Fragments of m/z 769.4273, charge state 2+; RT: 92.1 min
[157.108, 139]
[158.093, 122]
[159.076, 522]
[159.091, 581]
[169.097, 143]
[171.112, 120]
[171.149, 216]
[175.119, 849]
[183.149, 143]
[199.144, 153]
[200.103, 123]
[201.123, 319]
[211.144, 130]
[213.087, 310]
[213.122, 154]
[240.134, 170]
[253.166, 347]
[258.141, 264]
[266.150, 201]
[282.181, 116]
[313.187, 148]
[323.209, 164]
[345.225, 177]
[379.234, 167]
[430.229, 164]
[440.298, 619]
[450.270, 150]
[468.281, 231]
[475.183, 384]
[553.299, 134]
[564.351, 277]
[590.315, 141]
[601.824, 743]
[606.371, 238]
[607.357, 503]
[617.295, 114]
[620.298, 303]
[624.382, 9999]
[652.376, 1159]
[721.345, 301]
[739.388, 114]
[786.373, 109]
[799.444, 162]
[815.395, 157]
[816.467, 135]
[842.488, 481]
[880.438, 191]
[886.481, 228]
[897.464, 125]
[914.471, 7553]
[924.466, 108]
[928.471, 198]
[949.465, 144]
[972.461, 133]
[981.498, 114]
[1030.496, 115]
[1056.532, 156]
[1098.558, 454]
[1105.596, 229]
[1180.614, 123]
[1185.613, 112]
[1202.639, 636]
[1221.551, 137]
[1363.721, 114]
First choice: GLIRPDFDPPALAR (confidence 99%)
Mods: none
Elemental formula: C70H112N20O19
Theoretical neutral mass: 1536.8413 Da
Bond coverage: 7 of 13
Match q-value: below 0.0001
Protein match: Indole-3-glycerol phosphate synthase (trpC, Q5LRH7)
Position in protein: 68-81
Order not fixed by the main ion series: G1-L2, I3-R4, P5-D6, P9-A11, L12-A13
Fragment annotation:
[157.108, 139] <y1-H2O>
[158.093, 122] <y1-NH3>
[159.076, 522] <unassigned>
[159.091, 581] <unassigned>
[169.097, 143] <int PA>
[171.112, 120] <b2>
[171.149, 216] <unassigned>
[175.119, 849] <y1>
[183.149, 143] <unassigned>
[199.144, 153] <unassigned>
[200.103, 123] <unassigned>
[201.123, 319] <unassigned>
[211.144, 130] <unassigned>
[213.087, 310] <int PD>
[213.122, 154] <unassigned>
[240.134, 170] <unassigned>
[253.166, 347] <unassigned>
[258.141, 264] <unassigned>
[266.150, 201] <int PPA>
[282.181, 116] <int PAL>
[313.187, 148] <unassigned>
[323.209, 164] <unassigned>
[345.225, 177] <unassigned>
[379.234, 167] <int PPAL>
[430.229, 164] <unassigned>
[440.298, 619] <b4>
[450.270, 150] <int PPALA>
[468.281, 231] <unassigned>
[475.183, 384] <int PDFD>
[553.299, 134] <unassigned>
[564.351, 277] <unassigned>
[590.315, 141] <b11 2+>
[601.824, 743] <unassigned>
[606.371, 238] <unassigned>
[607.357, 503] <y6-NH3>
[617.295, 114] <unassigned>
[620.298, 303] <unassigned>
[624.382, 9999] <y6>
[652.376, 1159] <b6>
[721.345, 301] <unassigned>
[739.388, 114] <unassigned>
[786.373, 109] <unassigned>
[799.444, 162] <b7>
[815.395, 157] <unassigned>
[816.467, 135] <unassigned>
[842.488, 481] <unassigned>
[880.438, 191] <unassigned>
[886.481, 228] <y8>
[897.464, 125] <unassigned>
[914.471, 7553] <b8>
[924.466, 108] <unassigned>
[928.471, 198] <unassigned>
[949.465, 144] <unassigned>
[972.461, 133] <unassigned>
[981.498, 114] <unassigned>
[1030.496, 115] <unassigned>
[1056.532, 156] <unassigned>
[1098.558, 454] <y10>
[1105.596, 229] <unassigned>
[1180.614, 123] <unassigned>
[1185.613, 112] <unassigned>
[1202.639, 636] <unassigned>
[1221.551, 137] <unassigned>
[1363.721, 114] <unassigned>

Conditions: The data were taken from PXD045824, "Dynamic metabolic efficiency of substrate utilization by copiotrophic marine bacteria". Species in the dataset: Alteromonas macleodii and Ruegeria pomeroyi DSS-3. Experimental condition: strain: DSS-3; material: cells; medium: acetate. The digesting enzyme was trypsin. The mass spectrometer used for acquisition was Orbitrap Fusion.